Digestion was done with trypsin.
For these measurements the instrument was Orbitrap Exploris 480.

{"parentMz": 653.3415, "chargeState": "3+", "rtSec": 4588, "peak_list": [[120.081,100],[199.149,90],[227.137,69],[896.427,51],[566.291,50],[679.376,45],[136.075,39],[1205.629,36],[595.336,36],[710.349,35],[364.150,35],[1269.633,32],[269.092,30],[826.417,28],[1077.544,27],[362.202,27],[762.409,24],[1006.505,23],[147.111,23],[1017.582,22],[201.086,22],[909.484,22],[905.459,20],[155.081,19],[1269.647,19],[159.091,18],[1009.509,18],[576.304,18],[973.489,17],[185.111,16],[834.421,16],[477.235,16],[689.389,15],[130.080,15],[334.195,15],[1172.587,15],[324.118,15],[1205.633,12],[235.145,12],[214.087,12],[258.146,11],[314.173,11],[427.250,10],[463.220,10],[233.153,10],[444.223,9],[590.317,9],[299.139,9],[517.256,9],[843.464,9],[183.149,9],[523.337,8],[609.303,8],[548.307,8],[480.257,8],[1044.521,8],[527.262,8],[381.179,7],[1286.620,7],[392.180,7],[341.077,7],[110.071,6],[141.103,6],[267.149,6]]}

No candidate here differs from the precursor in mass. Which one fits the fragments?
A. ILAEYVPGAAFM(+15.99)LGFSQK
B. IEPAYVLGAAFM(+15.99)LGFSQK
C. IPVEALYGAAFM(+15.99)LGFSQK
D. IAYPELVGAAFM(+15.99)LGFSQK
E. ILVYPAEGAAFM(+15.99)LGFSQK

A fits best. The matched b and y ions number 13 for A, 9 for B, 9 for C, 9 for D and 9 for E.

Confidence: high
Fragment assignments:
ion	m/z
imm(F)	120.081
y5+	566.291
y6+	679.376
imm(Y)	136.075
int. AEY	364.150
y12+	1269.633
y7+	826.417
y3+	362.202
y1+	147.111
y8-CH4SO+	909.484
y8+	973.489
int. LAEY	477.235
b6+	689.389
y11+	1172.587
y12-CH4SO+	1205.633
y2-NH3+	258.146
int. LAE	314.173
b4+	427.250
int. AEYV	463.220
int. PGAAF	444.223
b5+	590.317
b8+	843.464
y9+	1044.521
int. EYV	392.180
Probable second peptide in the scan: FC(+45.99)IWTESAFR, 2+, precursor 653.29. Ions: y4+ 480.257, y5+ 609.303, y6+ 710.349, y7+ 896.427, y8+ 1009.509